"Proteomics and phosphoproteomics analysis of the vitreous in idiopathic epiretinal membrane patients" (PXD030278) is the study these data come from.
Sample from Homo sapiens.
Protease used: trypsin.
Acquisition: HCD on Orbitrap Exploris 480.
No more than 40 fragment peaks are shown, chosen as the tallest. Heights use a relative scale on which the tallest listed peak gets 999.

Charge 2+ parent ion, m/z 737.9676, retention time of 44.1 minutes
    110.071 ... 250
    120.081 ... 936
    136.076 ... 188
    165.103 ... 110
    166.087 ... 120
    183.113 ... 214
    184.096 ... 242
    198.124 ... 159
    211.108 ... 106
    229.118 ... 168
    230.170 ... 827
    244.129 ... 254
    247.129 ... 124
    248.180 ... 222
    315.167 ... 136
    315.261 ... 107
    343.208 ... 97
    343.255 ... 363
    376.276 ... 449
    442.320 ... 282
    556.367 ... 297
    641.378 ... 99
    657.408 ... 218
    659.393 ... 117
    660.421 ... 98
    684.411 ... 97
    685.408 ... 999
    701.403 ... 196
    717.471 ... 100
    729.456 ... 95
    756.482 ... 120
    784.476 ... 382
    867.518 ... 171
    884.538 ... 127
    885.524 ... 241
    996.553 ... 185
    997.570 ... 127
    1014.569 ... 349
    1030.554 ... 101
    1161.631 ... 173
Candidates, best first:
1) TK[+229.1629]EAVEVLK[+229.1629]	70%
Neutral mass: 1473.921 Da
Peak annotations:
m/z 230.17: cleaved tag
m/z 376.28: y1
m/z 641.38: b4-H2O
m/z 659.39: b4
m/z 717.47: y4
m/z 729.46: precursor-NH3^2+